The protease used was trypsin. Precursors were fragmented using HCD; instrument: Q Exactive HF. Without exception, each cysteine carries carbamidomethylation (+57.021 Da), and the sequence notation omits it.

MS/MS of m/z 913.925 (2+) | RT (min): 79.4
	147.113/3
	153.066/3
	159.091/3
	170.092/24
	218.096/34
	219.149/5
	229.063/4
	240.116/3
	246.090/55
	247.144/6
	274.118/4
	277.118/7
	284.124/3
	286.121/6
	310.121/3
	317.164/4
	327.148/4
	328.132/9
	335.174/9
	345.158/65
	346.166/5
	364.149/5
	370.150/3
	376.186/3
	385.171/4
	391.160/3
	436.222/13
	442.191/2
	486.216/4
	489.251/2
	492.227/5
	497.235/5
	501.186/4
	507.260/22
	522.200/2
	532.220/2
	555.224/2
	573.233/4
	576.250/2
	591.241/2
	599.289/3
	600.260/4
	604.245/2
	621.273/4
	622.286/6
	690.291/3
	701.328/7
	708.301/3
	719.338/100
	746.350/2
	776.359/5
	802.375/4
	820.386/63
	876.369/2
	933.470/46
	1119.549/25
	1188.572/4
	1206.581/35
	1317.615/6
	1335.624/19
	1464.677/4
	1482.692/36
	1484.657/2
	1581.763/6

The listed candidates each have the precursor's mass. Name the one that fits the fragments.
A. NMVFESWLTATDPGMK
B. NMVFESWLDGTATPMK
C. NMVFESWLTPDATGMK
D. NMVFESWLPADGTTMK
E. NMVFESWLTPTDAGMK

C, NMVFESWLTPDATGMK. In terms of matched b and y ions, the counts are 15 for A, 13 for B, 18 for C, 13 for D and 16 for E.

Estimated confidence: 99%
Fragment matches:
mz,ion
147.113,y1
159.091,immonium W
218.096,a2
219.149,internal-VF-CO
229.063,b2-NH3
246.090,b2
247.144,internal-VF
274.118,internal-SW
277.118,internal-FE
284.124,internal-PDA
317.164,a3
327.148,b3-H2O
328.132,b3-NH3
335.174,y3
345.158,b3
364.149,internal-FES
376.186,internal-VFE
385.171,internal-TPDA
436.222,y4
442.191,internal-PDATG
489.251,y5-H2O
492.227,b4
507.260,y5
573.233,internal-PDATGM
604.245,b5-NH3
621.273,b5
622.286,y6
690.291,b6-H2O
701.328,y7-H2O
708.301,b6
719.338,y7
802.375,y8-H2O
820.386,y8
876.369,b7-H2O
933.470,y9
1119.549,y10
1188.572,y11-H2O
1206.581,y11
1317.615,y12-H2O
1335.624,y12
1464.677,y13-H2O
1482.692,y13
1581.763,y14